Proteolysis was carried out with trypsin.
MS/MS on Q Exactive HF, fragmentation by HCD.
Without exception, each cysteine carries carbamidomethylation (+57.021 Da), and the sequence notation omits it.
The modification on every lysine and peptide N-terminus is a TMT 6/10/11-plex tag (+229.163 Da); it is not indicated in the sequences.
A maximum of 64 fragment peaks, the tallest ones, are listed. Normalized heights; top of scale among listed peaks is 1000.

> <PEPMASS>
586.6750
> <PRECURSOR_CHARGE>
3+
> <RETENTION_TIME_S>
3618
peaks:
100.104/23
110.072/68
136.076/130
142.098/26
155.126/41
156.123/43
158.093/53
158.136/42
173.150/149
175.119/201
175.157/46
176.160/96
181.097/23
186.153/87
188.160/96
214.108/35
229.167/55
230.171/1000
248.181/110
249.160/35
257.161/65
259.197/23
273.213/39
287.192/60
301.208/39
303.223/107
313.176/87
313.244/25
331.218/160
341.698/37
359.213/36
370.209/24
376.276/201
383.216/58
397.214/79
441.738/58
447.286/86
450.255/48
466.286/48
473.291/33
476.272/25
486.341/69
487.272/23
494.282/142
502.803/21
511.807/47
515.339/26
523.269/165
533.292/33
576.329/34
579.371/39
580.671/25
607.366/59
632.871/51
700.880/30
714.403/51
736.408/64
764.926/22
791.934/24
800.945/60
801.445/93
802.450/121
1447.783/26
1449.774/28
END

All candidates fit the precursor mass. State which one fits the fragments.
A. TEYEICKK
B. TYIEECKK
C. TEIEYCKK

Option: B; peptide: TYIEECKK. Count the b and y ions that match: 4 for A, 10 for B and 4 for C.

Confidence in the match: 99%
Annotated peaks:
tag ion 230.171
y1 376.276
b1 331.218
b2 494.282
immonium Y 136.076
a1 303.223
y3++ 447.286
b4 736.408
b3 607.366
y7++ 714.403
y6++ 632.871
a2 466.286
y4++ 511.807
a3 579.371
y5++ 576.329
b2-H2O 476.272
precursor-H2O+++ 580.671
y4-H2O++ 502.803